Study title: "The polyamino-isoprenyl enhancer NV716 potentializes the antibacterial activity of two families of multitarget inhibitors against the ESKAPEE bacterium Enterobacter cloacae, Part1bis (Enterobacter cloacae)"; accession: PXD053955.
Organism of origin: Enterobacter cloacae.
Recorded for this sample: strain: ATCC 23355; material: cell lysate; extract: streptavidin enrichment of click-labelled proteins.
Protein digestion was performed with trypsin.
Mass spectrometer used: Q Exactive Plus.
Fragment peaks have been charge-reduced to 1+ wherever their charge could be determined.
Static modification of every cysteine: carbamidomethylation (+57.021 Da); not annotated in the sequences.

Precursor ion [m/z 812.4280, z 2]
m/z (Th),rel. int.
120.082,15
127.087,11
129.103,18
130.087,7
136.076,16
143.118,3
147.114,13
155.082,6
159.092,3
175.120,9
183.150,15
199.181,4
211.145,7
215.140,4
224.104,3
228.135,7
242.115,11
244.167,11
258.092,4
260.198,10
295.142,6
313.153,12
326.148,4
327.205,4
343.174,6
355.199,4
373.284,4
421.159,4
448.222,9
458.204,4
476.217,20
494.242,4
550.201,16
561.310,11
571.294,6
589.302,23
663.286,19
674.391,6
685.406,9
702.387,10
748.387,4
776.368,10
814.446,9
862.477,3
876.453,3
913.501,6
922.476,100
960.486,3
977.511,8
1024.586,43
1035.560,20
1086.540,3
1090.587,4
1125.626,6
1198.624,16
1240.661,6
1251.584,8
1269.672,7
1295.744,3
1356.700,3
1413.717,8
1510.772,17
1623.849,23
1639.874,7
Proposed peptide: LPGSAYIPCYEIIK
Probability: 99%
Chemical formula: C76H118N16O21S
Intensity explained: 70%
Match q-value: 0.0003
Measured neutral mass: 1622.841 Da
Residues whose order the peaks leave open: P8-E11
Fragment assignments: 127.09 (internal PG-CO); 129.10 (y1-H2O); 130.09 (y1-NH3); 136.08 (Imm-Y); 147.11 (y1); 155.08 (internal PG); 183.15 (a2); 211.15 (b2); 224.10 (internal PGS-H2O); 242.12 (internal PGS); 258.09 (internal PC); 260.20 (y2); 313.15 (internal PGSA); 327.21 (a4); 355.20 (b4); 373.28 (y3); 421.16 (internal PCY); 476.22 (internal PGSAY); 550.20 (internal PCYE); 561.31 (a6); 571.29 (b6-H2O); 589.30 (b6); 663.29 (internal PCYEI); 674.39 (a7); 702.39 (b7); 776.37 (internal PCYEII); 922.48 (y7); 1035.56 (y8); 1198.62 (y9); 1251.58 (b11); 1269.67 (y10); 1356.70 (y11); 1413.72 (y12); 1510.77 (y13); 1623.85 (precursor)